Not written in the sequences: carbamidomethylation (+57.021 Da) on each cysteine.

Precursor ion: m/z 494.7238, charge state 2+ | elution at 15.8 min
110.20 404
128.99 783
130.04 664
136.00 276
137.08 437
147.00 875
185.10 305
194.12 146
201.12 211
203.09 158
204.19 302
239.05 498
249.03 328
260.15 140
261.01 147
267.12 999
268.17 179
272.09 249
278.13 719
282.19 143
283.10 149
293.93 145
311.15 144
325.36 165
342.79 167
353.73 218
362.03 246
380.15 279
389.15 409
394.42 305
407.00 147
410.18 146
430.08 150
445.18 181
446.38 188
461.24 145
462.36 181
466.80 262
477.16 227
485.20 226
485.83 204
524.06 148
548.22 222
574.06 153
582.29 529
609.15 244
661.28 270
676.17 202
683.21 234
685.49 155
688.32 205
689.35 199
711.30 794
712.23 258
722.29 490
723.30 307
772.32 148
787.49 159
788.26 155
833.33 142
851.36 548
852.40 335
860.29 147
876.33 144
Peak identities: 147.00 = y1, 278.13 = y2, 609.15 = y5, 722.29 = y6, 851.36 = y7, 267.12 = b2, 380.15 = b3, 582.29 = b5, 711.30 = b6, 128.99 = y1-H2O, 260.15 = y2-H2O, 833.33 = y7-H2O, 249.03 = b2-H2O, 239.05 = a2, 485.83 = precursor-H2O++, 712.23 = b6 iso1, 852.40 = y7 iso1
Match: HELSDEMK
Certainty: 99%
Lower-ranked matches: none
Modifications: none | Calculated mass: 987.4331 Da | Matched intensity: 44% | Backbone bonds with an ion: 6 of 7 | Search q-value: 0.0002 | Protein: Saccharopepsin (PEP4, P07267) | Protein positions: 32-39 | Order not fixed by the main ion series: S4-D5

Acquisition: The sample analysed here came from Saccharomyces cerevisiae. Conditions of this sample: material: chromatin fraction. The enzyme used for digestion was trypsin. Instrument: Orbitrap Fusion; fragmentation: HCD. Fragment tolerance: 0.5 m/z.